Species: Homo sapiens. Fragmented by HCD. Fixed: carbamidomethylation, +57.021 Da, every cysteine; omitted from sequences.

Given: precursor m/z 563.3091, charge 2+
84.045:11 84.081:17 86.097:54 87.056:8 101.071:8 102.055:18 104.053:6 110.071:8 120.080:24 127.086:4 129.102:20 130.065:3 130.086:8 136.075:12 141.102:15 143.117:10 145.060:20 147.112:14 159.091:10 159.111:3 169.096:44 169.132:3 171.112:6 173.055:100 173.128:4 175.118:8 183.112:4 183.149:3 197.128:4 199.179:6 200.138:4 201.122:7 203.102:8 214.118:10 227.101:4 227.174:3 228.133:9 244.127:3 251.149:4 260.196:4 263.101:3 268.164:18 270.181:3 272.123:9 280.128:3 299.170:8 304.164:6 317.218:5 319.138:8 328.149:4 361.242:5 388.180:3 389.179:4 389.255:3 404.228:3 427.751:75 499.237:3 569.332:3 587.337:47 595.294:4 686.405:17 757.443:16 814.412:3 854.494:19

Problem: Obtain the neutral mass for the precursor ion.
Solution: 1124.604 Da, i.e. (m/z − 1.00728) × 2.

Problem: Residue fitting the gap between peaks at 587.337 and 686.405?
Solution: They sit 99.068 apart, and that matches valine (V) (residue mass 99.068).

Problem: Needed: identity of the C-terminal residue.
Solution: K, lysine.

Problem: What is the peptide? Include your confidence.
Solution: (carb)-EVPAVPETLK
Estimated confidence: confident, 99%

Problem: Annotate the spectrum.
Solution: 84.045 imm(E-H2O) | 84.081 imm(K-NH3) | 86.097 imm(L/I) | 102.055 imm(E) | 129.102 y1-H2O | 130.086 y1-NH3 | 141.102 PA-CO internal | 143.117 AV-CO internal | 145.060 a1 | 147.112 y1 | 169.096 PA internal | 169.132 VP-CO internal | 171.112 AV internal | 173.055 b1 | 197.128 VP internal | 227.101 PE internal | 244.127 a2 | 260.196 y2 | 268.164 VPA internal | 272.123 b2 | 328.149 PET internal | 361.242 y3 | 427.751 y8^2 | 569.332 y5-H2O | 587.337 y5 | 686.405 y6 | 757.443 y7 | 854.494 y8

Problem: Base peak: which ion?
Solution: The ion b1 gives the peak at m/z 173.055; it corresponds to the first residue (E), charge 1+.

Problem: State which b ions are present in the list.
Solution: b1 and b2.